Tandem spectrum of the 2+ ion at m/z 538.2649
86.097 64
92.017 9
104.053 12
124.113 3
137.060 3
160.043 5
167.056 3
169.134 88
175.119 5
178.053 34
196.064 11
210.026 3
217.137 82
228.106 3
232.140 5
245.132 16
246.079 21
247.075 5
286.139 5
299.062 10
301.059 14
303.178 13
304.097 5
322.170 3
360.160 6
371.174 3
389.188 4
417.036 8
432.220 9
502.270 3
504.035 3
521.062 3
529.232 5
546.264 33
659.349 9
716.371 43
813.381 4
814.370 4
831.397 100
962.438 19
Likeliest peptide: LMDGLNEAGR - 0.99
Mods: none; Error: +2.3 ppm; Share of listed intensity explained: 65%; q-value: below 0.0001; Protein match: UDP-N-acetyl-D-glucosamine 6-dehydrogenase (wbpA, G3XD94); Position in protein: 313-322
Assigned peaks: y8 = 831.397; a2 = 217.137; imm L/I = 86.097; y7 = 716.371; y5 = 546.264; y9 = 962.438; b2 = 245.132; y3 = 303.178; imm M = 104.053; y6 = 659.349; y4 = 432.220; b3 = 360.160; DGL internal = 286.139; y1 = 175.119; y2 = 232.140; MDG internal = 304.097; MD internal = 247.075; y8-H2O = 813.381; y8-NH3 = 814.370

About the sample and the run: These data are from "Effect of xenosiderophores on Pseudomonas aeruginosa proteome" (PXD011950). The origin of the sample is Pseudomonas aeruginosa PAO1. Recorded for this sample: strain: PAO1; material: cell lysate; medium: iron-starvation medium. The sample was digested using trypsin. These spectra were measured on Q Exactive.